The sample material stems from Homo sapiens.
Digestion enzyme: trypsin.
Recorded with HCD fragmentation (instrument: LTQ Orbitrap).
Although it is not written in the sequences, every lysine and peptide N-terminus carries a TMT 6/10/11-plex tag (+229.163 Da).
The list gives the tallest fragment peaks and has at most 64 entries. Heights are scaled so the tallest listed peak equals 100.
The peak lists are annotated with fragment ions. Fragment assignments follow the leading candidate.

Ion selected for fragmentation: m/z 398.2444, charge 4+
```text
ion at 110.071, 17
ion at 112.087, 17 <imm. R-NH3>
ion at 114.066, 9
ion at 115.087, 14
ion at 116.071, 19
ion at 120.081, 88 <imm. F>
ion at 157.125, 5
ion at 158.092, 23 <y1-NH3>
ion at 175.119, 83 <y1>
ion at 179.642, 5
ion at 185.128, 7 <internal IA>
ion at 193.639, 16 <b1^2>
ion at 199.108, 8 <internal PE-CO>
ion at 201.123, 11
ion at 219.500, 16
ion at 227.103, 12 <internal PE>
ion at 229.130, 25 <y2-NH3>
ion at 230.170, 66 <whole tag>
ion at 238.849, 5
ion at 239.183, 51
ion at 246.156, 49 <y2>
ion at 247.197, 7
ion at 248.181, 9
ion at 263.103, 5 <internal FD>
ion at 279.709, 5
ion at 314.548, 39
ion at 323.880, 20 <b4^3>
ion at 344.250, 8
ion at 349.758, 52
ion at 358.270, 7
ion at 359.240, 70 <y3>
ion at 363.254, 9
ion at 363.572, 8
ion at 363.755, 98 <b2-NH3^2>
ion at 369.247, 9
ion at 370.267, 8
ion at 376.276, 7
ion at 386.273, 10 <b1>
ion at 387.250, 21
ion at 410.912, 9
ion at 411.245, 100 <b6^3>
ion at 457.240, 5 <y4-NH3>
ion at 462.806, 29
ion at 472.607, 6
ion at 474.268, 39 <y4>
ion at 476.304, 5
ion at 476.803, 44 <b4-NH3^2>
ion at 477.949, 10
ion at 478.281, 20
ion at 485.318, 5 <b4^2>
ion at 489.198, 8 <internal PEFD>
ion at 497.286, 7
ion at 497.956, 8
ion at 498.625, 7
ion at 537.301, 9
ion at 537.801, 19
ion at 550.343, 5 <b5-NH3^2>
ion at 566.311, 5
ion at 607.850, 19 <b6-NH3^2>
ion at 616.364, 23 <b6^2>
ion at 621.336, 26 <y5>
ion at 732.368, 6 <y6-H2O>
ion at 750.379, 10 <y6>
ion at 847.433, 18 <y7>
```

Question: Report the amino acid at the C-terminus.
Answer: Arginine, written R.

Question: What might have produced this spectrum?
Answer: RKPEFDIAR (99%)

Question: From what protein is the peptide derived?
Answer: Transmembrane channel-like protein 6 (TMC6, Q7Z403), residues 583 to 591.